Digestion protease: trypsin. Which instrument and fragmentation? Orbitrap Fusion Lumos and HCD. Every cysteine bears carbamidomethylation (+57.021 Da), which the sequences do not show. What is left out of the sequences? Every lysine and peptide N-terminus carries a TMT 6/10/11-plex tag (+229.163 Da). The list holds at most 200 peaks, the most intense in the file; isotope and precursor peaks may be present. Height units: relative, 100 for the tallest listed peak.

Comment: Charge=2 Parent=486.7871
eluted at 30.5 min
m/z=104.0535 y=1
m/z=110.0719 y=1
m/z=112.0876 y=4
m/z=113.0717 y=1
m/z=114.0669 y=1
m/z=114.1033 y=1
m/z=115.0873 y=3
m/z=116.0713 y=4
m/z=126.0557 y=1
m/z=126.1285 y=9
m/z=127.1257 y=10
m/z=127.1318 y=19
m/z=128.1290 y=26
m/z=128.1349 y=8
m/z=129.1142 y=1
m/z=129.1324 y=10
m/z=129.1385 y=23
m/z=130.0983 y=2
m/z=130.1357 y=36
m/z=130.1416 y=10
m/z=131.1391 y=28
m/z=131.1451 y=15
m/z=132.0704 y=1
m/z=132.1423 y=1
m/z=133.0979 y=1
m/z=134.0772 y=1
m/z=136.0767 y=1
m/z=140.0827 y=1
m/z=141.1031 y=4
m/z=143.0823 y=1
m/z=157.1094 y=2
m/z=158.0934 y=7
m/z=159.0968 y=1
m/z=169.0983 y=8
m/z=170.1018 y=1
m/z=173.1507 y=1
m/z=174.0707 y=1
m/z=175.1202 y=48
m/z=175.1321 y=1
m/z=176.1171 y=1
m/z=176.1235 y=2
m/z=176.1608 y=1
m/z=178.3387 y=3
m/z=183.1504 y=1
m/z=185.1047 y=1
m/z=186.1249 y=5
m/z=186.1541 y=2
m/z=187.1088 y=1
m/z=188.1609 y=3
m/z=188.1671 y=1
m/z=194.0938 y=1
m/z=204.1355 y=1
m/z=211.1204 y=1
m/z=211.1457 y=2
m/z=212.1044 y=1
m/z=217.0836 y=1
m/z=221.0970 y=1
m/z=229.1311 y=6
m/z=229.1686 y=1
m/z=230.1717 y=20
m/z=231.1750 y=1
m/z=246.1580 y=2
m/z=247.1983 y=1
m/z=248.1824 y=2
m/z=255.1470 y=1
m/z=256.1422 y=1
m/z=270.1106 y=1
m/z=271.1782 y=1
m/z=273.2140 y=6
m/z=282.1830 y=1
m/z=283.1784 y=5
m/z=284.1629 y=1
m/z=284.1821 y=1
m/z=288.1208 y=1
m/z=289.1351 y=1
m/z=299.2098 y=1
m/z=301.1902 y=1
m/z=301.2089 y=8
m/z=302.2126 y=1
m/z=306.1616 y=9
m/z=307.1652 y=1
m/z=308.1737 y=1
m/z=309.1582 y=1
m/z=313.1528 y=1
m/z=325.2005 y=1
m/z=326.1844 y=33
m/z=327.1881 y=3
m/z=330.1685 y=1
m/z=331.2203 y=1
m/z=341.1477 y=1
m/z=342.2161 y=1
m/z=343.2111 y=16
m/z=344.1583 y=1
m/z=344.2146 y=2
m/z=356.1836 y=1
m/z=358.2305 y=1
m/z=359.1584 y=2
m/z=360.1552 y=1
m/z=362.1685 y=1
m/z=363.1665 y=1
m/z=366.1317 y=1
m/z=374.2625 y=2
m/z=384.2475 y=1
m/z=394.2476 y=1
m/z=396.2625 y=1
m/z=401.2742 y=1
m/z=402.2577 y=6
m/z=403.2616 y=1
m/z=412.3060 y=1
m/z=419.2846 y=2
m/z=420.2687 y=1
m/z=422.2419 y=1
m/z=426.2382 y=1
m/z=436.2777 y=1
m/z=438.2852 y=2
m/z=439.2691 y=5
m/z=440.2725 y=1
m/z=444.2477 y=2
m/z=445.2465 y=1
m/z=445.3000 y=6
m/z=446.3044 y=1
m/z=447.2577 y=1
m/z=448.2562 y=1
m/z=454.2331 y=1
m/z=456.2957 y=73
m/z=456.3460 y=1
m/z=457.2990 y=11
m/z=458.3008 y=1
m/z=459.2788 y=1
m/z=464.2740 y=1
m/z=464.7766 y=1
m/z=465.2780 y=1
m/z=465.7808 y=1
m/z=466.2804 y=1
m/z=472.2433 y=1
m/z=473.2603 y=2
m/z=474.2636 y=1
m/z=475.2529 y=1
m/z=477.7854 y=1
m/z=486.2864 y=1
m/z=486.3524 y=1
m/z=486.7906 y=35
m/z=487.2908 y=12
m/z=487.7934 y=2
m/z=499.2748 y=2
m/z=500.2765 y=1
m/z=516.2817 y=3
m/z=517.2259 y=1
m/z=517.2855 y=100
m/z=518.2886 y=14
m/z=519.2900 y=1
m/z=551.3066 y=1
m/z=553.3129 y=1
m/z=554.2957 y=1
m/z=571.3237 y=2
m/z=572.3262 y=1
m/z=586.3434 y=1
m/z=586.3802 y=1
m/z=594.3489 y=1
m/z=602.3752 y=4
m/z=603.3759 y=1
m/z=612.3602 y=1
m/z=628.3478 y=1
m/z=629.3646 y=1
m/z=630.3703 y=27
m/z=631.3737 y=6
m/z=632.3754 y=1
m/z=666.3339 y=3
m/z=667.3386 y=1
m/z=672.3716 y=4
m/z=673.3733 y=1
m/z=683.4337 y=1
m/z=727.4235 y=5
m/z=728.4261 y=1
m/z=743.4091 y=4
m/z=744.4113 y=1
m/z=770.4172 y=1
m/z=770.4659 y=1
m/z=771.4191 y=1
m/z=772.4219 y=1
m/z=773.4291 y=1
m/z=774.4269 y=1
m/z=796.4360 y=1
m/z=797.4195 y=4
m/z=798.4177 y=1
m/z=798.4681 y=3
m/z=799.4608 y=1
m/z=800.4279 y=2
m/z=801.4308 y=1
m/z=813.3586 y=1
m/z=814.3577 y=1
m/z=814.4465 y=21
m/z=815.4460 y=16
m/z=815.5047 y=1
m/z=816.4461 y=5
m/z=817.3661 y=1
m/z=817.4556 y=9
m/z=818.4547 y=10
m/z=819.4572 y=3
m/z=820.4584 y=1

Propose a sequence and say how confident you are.
  AESIPAR - high

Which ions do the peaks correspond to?
517.2855 b3 | 456.2957 y4 | 175.1202 y1 | 130.1357 tag reporter | 486.7906 prec^2 | 326.1844 y3-NH3 | 131.1391 tag reporter | 630.3703 b4 | 128.1290 tag reporter | 129.1385 tag reporter | 230.1717 cleaved tag | 127.1318 tag reporter | 343.2111 y3 | 131.1451 tag reporter | 518.2886 b3 isotope | 487.2908 prec^2 isotope | 457.2990 y4 isotope | 129.1324 tag reporter | 127.1257 tag reporter | 130.1416 tag reporter | 126.1285 tag reporter | 301.2089 b1 | 128.1349 tag reporter | 169.0983 int. PA | 158.0934 y1-NH3 | 273.2140 a1 | 229.1311 y2-NH3 | 631.3737 b4 isotope | 402.2577 a2 | 439.2691 y4-NH3 | 727.4235 b5 | 112.0876 immonium R-NH3 | 141.1031 int. PA-CO | 672.3716 y6 | 602.3752 a4 | 327.1881 y3-NH3 isotope | 798.4681 b6 | 487.7934 prec^2 2nd isotope | 246.1580 y2 | 499.2748 b3-H2O | 176.1235 y1 isotope | 438.2852 y4-H2O | 157.1094 y1-H2O | 344.2146 y3 isotope | 211.1457 int. IP | 770.4659 a6 | 325.2005 y3-H2O | 231.1750 cleaved tag isotope | 728.4261 b5 isotope | 519.2900 b3 2nd isotope | 217.0836 int. ES | 477.7854 prec-H2O^2 | 458.3008 y4 2nd isotope | 603.3759 a4 isotope | 282.1830 int. IPA | 183.1504 int. IP-CO | 673.3733 y6 isotope | 440.2725 y4-NH3 isotope | 132.1423 tag reporter isotope | 612.3602 b4-H2O | 302.2126 b1 isotope | 403.2616 a2 isotope | 330.1685 int. ESI | 632.3754 b4 2nd isotope | 129.1142 immonium R | 170.1018 int. PA isotope | 159.0968 y1-NH3 isotope | 500.2765 b3-H2O isotope

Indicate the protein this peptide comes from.
Disintegrin and metalloproteinase domain-containing protein 2 (Adam2, Q63202, Rattus norvegicus), residues 669 to 675.